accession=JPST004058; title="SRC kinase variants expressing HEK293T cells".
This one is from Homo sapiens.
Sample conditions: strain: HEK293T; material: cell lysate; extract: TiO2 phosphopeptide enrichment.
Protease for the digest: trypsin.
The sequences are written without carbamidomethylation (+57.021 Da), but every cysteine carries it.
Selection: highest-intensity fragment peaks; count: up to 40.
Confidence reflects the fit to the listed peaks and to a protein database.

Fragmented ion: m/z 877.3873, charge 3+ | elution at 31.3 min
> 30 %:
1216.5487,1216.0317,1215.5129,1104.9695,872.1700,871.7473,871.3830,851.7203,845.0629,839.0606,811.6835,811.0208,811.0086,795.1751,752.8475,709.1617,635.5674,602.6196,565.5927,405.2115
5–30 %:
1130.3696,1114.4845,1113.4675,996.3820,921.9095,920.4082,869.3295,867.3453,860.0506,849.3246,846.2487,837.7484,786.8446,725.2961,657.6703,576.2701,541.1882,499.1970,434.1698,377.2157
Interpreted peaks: 867.3453 y6 | 434.1698 y6^2+ | 996.3820 y7 | 920.4082 y14^2+ | 1113.4675 y18^2+ | 1215.5129 y20^2+ | 405.2115 b4 | 849.3246 y6-H2O | 1104.9695 y18-NH3^2+ | 752.8475 b14-NH3^2+ | 377.2157 a4 | 871.3830 prec-H2O^3+
Candidates, best first:
#1 TVGFGTNNSEHITYLEHNPY[Phospho]EK 0.60
Precursor neutral mass: 2629.140 Da